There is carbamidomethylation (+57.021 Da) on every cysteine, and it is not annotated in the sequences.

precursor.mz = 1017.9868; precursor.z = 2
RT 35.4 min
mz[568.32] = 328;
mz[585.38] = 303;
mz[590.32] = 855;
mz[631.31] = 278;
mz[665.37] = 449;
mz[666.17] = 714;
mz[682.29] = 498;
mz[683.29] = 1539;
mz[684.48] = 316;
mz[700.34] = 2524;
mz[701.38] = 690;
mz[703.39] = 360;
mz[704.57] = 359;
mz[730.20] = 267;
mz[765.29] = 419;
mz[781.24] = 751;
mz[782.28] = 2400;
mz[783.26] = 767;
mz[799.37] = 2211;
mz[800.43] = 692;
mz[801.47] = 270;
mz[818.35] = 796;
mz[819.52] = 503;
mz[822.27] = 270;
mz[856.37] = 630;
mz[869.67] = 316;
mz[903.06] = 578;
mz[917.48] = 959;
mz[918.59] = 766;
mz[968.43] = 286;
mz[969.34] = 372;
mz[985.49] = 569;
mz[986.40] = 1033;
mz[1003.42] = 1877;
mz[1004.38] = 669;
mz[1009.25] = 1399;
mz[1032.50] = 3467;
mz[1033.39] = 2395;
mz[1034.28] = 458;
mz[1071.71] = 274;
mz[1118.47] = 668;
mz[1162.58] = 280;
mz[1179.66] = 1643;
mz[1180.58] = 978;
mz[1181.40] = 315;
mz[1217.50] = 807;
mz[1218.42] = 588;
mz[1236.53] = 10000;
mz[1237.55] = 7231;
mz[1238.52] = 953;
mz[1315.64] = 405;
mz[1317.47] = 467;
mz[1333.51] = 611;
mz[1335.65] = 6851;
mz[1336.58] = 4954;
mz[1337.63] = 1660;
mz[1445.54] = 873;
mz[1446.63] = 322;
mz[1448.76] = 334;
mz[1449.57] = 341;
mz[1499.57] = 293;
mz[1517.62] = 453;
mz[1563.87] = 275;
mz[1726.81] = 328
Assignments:
mz,ion
590.32,y6
682.29,b6-H2O
683.29,b6-NH3
684.48,b6-NH3 13C
700.34,b6
701.38,b6 13C
703.39,y7
781.24,b7-H2O
782.28,b7-NH3
783.26,b7-NH3 13C
799.37,b7
818.35,y8
819.52,y8 13C
856.37,b8
903.06,y17++
917.48,y9
985.49,b9-H2O
986.40,b9-NH3
1003.42,b9
1004.38,b9 13C
1009.25,precursor-H2O++
1032.50,y10
1033.39,y10 13C
1118.47,b10
1162.58,y11-NH3
1179.66,y11
1180.58,y11 13C
1217.50,b11
1218.42,b11 13C
1236.53,y12
1237.55,y12 13C
1315.64,b12-NH3
1335.65,y13
1336.58,y13 13C
1445.54,b13
1446.63,b13 13C
1448.76,y14
1449.57,y14 13C
1499.57,b14-NH3
Assignment: DDQNNIVGFDVDLATEAAK (confident)
Formula: C86H135N23O34
Bonds covered: 10 of 18
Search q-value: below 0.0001
Measured neutral mass: 2033.959 Da
Residues whose order the peaks leave open: Q3-N5, A14-K19

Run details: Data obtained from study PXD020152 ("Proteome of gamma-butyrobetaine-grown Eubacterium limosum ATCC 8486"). Material from Eubacterium limosum was analysed. The enzyme used for digestion was trypsin. The instrument in this experiment was Orbitrap Fusion. MS2 resolution: low (0.5 m/z tolerance).